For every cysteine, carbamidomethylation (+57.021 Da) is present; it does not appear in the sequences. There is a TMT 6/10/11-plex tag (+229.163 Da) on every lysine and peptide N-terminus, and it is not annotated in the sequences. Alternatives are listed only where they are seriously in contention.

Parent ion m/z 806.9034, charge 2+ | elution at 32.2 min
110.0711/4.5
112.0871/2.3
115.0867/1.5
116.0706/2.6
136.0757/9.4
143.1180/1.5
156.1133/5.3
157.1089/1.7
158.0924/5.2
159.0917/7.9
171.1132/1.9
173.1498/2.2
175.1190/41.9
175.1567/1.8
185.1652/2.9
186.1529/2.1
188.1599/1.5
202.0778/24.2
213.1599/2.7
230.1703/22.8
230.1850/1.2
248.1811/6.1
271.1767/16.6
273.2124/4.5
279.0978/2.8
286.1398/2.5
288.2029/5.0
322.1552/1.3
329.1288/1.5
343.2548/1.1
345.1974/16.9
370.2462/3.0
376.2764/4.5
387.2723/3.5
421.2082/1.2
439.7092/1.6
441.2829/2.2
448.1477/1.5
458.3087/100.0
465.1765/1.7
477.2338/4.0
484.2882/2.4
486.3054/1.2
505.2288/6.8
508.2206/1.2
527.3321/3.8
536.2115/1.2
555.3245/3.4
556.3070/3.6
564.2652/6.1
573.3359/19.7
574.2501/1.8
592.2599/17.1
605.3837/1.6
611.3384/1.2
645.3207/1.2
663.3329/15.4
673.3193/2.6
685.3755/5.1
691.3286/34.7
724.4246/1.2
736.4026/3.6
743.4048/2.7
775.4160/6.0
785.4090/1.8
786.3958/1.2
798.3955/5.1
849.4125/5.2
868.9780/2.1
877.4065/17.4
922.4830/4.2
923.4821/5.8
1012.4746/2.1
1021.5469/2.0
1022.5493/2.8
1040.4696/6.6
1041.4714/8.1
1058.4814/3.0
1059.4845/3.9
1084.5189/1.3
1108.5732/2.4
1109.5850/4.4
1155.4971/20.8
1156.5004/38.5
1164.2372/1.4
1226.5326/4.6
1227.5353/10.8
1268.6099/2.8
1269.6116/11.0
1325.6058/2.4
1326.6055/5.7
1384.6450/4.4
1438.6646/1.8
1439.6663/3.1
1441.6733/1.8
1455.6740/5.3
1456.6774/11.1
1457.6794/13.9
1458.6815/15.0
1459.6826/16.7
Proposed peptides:
  DCSVWYN[Deamidated]AVIR (secure)
PTMs: deamidation on N7
Elemental formula: C69[13C]4H110N17[15N]O21S
Calculated monoisotopic mass: 1611.7918 Da
Precursor error: +0.3 ppm
Share of listed intensity explained: 63%
Bonds covered: 10 of 10
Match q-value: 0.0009
Precursor neutral mass: 1611.792 Da
Residues the ladder does not order: none
Fragment matches:
175.1190 → y1 +R
288.2029 → y2 +I
387.2723 → y3 +V
458.3087 → y4 +A
573.3359 → y5 +N[Deamidated]
736.4026 → y6 +Y
922.4830 → y7 +W
1021.5469 → y8 +V
1108.5732 → y9 +S
1268.6099 → y10 +C
345.1974 → b1 +D
505.2288 → b2 +C
592.2599 → b3 +S
691.3286 → b4 +V
877.4065 → b5 +W
1040.4696 → b6 +Y
1155.4971 → b7 +N[Deamidated]
1226.5326 → b8 +A
1325.6058 → b9 +V
157.1089 → y1-H2O
158.0924 → y1-NH3
271.1767 → y2-NH3
370.2462 → y3-NH3
441.2829 → y4-NH3
556.3070 → y5-NH3
574.2501 → b3-H2O
673.3193 → b4-H2O
477.2338 → a2
564.2652 → a3
663.3329 → a4
849.4125 → a5
1012.4746 → a6
798.3955 → parent-NH3++
143.1180 → internal AV-CO
171.1132 → internal AV
185.1652 → internal VI-CO
213.1599 → internal VI
279.0978 → internal YN[Deamidated]
286.1398 → internal N[Deamidated]AV
465.1765 → internal WYN[Deamidated]
536.2115 → internal WYN[Deamidated]A
112.0871 → imm R-NH3
136.0757 → imm Y
159.0917 → imm W
230.1703 → intact tag
1041.4714 → b6 13C

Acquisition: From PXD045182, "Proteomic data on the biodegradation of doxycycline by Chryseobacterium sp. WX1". The specimen is from Chryseobacterium sp. P567. Experimental condition: strain: WX1; material: cells; time: 24 h; medium: doxycycline degradation medium. The digestion used trypsin. Data were collected with HCD fragmentation on Orbitrap Exploris 480.